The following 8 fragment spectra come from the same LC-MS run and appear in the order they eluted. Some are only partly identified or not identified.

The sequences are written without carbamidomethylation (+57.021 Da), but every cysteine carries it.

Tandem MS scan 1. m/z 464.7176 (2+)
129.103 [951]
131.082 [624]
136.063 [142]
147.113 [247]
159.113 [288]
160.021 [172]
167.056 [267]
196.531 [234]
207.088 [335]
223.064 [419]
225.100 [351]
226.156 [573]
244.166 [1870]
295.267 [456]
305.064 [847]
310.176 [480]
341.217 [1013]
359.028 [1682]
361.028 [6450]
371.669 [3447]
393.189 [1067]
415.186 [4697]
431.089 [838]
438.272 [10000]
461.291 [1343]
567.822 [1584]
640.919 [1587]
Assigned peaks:
* 438.272 = y4
* 415.186 = y7^2+
* 371.669 = y6^2+
* 244.166 = y2
* 393.189 = b4-H3PO4
* 341.217 = y3
* 129.103 = y1-H2O
* 305.064 = internal HS(ph)
* 226.156 = y2-H2O
* 225.100 = internal SH
* 207.088 = internal SH-H2O
* 159.113 = a2
* 147.113 = y1
Leading candidate: VSHS(ph)PPPK
Conf.: firm
Source protein: Serine/arginine repetitive matrix protein 1 (Srrm1, Q52KI8) | Residues: 654-661 | Residues whose order the peaks leave open: H3-S4

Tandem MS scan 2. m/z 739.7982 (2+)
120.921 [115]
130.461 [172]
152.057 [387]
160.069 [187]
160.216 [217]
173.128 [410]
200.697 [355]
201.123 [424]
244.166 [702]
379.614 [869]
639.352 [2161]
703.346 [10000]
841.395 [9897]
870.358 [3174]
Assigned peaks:
* 703.346 = y6
* 870.358 = y7
* 244.166 = y2
* 201.123 = b2
* 173.128 = a2
Leading candidate: VTSSM(ox)SS(ph)PSM(ox)QPK
Conf.: tentative
Alternative assignments: VTSS(ph)M(ox)SSPSM(ox)QPK, speculative; VTS(ph)SM(ox)SSPSM(ox)QPK, speculative; VTSSM(ox)S(ph)SPSM(ox)QPK, speculative
Source protein: Liprin-alpha 1 (Ppfia1, B8QI33) | Residues: 1231-1243

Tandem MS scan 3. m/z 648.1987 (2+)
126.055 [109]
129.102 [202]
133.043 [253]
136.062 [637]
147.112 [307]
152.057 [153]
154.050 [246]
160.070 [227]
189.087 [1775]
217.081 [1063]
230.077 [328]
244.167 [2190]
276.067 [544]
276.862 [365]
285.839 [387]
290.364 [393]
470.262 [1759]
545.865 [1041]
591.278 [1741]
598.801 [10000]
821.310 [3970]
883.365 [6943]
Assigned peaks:
* 821.310 = y7-H3PO4
* 244.167 = y2
* 189.087 = a2
* 470.262 = y4
* 217.081 = b2
* 147.112 = y1
* 133.043 = imm(C(cam))
* 129.102 = y1-H2O
Leading candidate: SECDS(ph)S(ph)PEPK
Conf.: good
Source protein: Serine/arginine repetitive matrix protein 2 (Srrm2, Q8BTI8) | Residues: 1434-1443 | Residues whose order the peaks leave open: S1-E2, C3-S6, P7-E8

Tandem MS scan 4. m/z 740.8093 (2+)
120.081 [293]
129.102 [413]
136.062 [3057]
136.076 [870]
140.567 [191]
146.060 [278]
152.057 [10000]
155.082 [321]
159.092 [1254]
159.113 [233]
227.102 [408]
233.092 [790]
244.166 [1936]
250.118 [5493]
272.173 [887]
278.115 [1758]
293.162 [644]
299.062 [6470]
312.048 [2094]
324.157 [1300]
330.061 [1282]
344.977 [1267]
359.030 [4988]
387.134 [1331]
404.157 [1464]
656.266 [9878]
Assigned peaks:
* 656.266 = y6
* 250.118 = a2
* 244.166 = y2
* 278.115 = b2
* 404.157 = b4-H3PO4
* 136.076 = imm(Y)
* 129.102 = y1-H2O
Leading candidate: NYGS(ph)PLISGST(ph)PK
Conf.: tentative
Alternative assignments: NYGS(ph)PLISGS(ph)TPK, speculative; NYGS(ph)PLIS(ph)GSTPK, speculative
Source protein: Mediator of RNA polymerase II transcription subunit 1 (Med1, Q925J9) | Residues: 1432-1444

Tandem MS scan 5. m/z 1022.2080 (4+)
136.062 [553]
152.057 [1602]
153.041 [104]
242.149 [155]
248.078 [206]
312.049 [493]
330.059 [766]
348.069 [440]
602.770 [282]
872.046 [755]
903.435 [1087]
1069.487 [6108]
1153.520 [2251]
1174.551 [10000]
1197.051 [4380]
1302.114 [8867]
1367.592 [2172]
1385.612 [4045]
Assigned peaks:
* 1174.551 = y10
* 1302.114 = y23-H3PO4^2+
* 1069.487 = y18^2+
* 1197.051 = y21-H3PO4^2+
* 1385.612 = b11
* 1367.592 = b11-H2O
* 903.435 = y7
* 602.770 = b10-H2O^2+
* 242.149 = b2
Leading candidate: LQQENNHQETYPLSVS(ph)PVENNHCLPSSPWQESTR
Conf.: tentative

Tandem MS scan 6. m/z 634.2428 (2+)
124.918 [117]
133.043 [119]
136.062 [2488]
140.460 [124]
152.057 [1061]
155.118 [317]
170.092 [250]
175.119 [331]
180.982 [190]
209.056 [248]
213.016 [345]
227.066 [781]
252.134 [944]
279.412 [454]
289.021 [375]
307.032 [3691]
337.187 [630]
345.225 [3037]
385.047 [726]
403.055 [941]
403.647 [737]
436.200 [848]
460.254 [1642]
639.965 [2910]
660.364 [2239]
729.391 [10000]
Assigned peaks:
* 729.391 = y7-H3PO4
* 345.225 = y3
* 660.364 = y6
* 460.254 = y4
* 175.119 = y1
* 133.043 = imm(C(cam))
Leading candidate: S(ph)LCS(ph)SLDGLR
Conf.: good
Alternative assignments: S(ph)LCSS(ph)LDGLR, speculative
Source protein: Gag protein (Q3UGR7) | Residues: 142-151 | Residues whose order the peaks leave open: S1-S4, S5-L6, G8-L9

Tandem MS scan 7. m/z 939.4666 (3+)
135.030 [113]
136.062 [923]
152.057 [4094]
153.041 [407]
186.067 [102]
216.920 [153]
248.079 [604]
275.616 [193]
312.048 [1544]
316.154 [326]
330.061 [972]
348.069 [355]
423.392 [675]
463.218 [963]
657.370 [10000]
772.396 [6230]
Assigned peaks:
* 657.370 = y6
* 772.396 = y7
* 463.218 = b4
* 316.154 = b3
Leading candidate: LSDFLITGGGKGSGFS(ph)LDVIDGPISQR
Conf.: speculative
Alternative assignments: LSDFLITGGGKGS(ph)GFSLDVIDGPISQR, speculative; LSDFLIT(ph)GGGKGSGFSLDVIDGPISQR, speculative

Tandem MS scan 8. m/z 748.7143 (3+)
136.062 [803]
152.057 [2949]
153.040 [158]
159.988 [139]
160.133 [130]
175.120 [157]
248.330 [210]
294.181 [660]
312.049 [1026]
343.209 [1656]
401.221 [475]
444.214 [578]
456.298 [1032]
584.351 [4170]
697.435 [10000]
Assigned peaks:
* 697.435 = y6
* 584.351 = y5
* 343.209 = y3
* 456.298 = y4
* 294.181 = b3-H3PO4
* 175.120 = y1
Leading candidate: T(ph)PLTQDPASITDNLLQLPAR
Conf.: fair
Alternative assignments: TPLTQDPAS(ph)ITDNLLQLPAR, speculative; TPLTQDPASIT(ph)DNLLQLPAR, speculative
Source protein: Splicing factor ESS-2 homolog (Ess2, O70279) | Residues: 453-472

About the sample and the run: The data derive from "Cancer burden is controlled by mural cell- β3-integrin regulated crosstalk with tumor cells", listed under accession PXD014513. The sample was prepared from Mus musculus. Lysis in 8 M urea, dilution to 2 M with HEPES, trypsin digestion, Oasis-HLB desalting, TiO2 phosphopeptide enrichment; LC-MS/MS on Q Exactive Plus. Recorded for this sample: extract: TiO2 phosphopeptide enrichment. Proteolysis was carried out with trypsin. The instrument was Q Exactive Plus.